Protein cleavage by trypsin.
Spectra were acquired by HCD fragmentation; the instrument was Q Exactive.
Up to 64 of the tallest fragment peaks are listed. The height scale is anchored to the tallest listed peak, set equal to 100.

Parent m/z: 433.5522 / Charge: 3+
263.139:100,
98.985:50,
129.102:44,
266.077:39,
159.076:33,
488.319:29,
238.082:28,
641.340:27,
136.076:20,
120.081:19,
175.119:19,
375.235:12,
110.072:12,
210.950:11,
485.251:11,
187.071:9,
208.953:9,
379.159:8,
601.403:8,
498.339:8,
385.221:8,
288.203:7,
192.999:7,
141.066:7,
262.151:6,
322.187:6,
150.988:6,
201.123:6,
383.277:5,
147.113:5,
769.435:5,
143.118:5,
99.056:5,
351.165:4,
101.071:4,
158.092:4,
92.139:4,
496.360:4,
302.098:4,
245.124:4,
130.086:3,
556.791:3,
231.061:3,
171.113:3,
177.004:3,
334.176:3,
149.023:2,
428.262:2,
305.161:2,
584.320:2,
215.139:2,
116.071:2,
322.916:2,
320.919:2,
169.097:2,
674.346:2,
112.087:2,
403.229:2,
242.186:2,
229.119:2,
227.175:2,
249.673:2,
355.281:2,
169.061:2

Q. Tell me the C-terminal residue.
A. Arginine (R)

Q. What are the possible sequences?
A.
1. DADDLKGVYFR (confidence 0.99)

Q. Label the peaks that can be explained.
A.
y1+	175.119
y2+	322.187
y3+	485.251
y4+	584.320
y5+	641.340
y6+	769.435
y6++	385.221
y9++	556.791
b2+	187.071
b3+	302.098
y1-NH3+	158.092
y2-NH3+	305.161
b2-H2O+	169.061
a2+	159.076
imm(R-NH3)	112.087
imm(F)	120.081
imm(Y)	136.076

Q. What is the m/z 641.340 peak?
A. m/z 641.340, ion y5+, the last 5 residues (GVYFR), charge 1+.

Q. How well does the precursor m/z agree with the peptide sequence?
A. Theory gives m/z 433.5507; the error is then +3.5 ppm.